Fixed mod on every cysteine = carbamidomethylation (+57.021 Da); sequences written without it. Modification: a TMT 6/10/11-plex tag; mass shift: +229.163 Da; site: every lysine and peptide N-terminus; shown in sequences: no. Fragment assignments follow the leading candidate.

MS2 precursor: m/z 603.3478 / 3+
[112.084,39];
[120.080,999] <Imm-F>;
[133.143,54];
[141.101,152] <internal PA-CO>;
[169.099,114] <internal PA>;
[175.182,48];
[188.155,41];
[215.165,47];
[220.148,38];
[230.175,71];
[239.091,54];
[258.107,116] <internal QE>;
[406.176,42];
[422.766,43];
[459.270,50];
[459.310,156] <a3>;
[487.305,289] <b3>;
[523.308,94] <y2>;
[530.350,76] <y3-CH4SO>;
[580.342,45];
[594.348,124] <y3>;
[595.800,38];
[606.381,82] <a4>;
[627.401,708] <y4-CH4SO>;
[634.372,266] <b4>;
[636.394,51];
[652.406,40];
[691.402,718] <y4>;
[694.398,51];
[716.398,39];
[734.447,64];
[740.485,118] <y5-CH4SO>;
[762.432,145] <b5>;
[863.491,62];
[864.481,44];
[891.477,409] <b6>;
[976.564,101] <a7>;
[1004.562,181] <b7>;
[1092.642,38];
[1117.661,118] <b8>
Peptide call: GSIFQELLPAM[+15.9949]K
Confidence: 0.99
Formula: C77[13C]8H140N16[15N]2O22S
Monoisotopic mass: 1807.0319 Da
Mass error: -5.7 ppm
Explained intensity: 83%
Backbone bonds with an ion: 8 of 11
Neutral mass: 1807.022 Da

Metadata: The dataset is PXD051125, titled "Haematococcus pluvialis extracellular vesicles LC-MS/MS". The sample: organism: Haematococcus pluvialis; material: extracellular vesicles from culture medium; treatment: high light (350 µmol/m2/s) and sodium acetate (45 mM) stress; extract: exosome protein extraction kit, tryptic peptides; method: TMT labelling, HPLC fractionation, LC-MS/MS. Protein cleavage by trypsin.